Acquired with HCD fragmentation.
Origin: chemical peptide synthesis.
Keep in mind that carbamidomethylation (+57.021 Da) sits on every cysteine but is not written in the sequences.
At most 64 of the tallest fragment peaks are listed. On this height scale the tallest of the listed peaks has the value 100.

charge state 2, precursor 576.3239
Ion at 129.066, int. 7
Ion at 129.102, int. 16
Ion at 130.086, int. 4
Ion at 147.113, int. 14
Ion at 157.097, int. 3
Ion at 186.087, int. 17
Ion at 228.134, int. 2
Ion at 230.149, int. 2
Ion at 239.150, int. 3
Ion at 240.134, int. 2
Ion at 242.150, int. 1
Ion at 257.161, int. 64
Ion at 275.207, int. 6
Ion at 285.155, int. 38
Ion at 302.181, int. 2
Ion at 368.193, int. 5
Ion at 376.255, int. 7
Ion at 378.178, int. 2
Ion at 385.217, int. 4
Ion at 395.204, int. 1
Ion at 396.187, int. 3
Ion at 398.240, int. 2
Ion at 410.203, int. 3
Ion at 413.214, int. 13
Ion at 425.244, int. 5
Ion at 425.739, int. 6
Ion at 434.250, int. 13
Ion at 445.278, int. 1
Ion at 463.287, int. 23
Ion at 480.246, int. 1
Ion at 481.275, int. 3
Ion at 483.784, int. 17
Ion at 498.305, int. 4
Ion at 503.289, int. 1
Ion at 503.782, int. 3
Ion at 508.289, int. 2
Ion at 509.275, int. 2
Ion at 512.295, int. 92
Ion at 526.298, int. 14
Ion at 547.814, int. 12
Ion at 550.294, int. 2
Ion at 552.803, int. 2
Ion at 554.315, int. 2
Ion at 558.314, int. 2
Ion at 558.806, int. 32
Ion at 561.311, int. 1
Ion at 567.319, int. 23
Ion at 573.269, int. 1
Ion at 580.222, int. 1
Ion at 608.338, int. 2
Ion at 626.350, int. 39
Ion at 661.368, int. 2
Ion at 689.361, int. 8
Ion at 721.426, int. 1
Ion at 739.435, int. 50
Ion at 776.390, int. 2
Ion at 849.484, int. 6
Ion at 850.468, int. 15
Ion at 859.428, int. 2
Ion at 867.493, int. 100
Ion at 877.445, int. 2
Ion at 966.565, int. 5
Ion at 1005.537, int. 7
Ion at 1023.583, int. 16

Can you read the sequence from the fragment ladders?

The uncharged mass of the precursor at m/z 576.3239 (2+) is 1150.633 Da.

y ions, from the C-terminus, starting at water plus a proton (19.018):
y1 147.113: +128.095 = K
y2 275.207: +128.094 = K
y3 376.255: +101.048 = T
y4 463.287: +87.032 = S
y5 626.350: +163.063 = Y
y6 739.435: +113.085 = L/I
y7 867.493: +128.058 = Q
y8 966.565: +99.072 = V
y9 1023.583: +57.018 = G
From the last y ion up to MH+: 128.06 = tentatively Q, or A + G, order unknown

The b ladder begins at 1.007 (a proton) and is read from the N-terminus:
b(n) 129.066: +128.059 = tentatively Q, or A + G, order unknown
b(n) 186.087: +57.021 = G
b(n) 285.155: +99.068 = V
b(n) 413.214: +128.059 = Q
b(n) 526.298: +113.084 = L/I
b(n) 689.361: +163.063 = Y
b(n) 776.390: +87.029 = S
b(n) 877.445: +101.055 = T
b(n) 1005.537: +128.092 = K
Last b ion to whole peptide (MH+, less water): 128.09 = K

Sequence with mass gaps: [gap 128.059]GVQLYSTKK. L = Leu or Ile.

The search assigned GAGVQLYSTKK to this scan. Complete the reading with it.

128.059 Da is GA, whose residues add up to 128.059.
The peptide's calculated mass is 1150.635 Da.

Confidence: 99%
Peak annotations:
- y1 +K, 147.113
- y2 +K, 275.207
- y3 +T, 376.255
- y4 +S, 463.287
- y5 +Y, 626.350
- y6 +L, 739.435
- y7 +Q, 867.493
- y7++, 434.250
- y8 +V, 966.565
- y8++, 483.784
- y9 +G, 1023.583
- y9++, 512.295
- y10++ +A, 547.814
- b2 +GA, 129.066
- b3 +G, 186.087
- b4 +V, 285.155
- b5 +Q, 413.214
- b6 +L, 526.298
- b7 +Y, 689.361
- b8 +S, 776.390
- b9 +T, 877.445
- b10 +K, 1005.537
- y1-H2O, 129.102
- y1-NH3, 130.086
- y4-H2O, 445.278
- y5-H2O, 608.338
- y6-H2O, 721.426
- y7-H2O, 849.484
- y7-NH3, 850.468
- y7-H2O++, 425.244
- y7-NH3++, 425.739
- y9-H2O++, 503.289
- y9-NH3++, 503.782
- b5-H2O, 395.204
- b5-NH3, 396.187
- b6-H2O, 508.289
- b6-NH3, 509.275
- b9-H2O, 859.428
- a4, 257.161
- a5, 385.217
- a6, 498.305
- a7, 661.368
- precursor-H2O++, 567.319
- internal GV, 157.097
- internal VQ, 228.134
- internal TK, 230.149
- internal QL, 242.150
- internal GVQL, 398.240
- internal YSTK, 480.246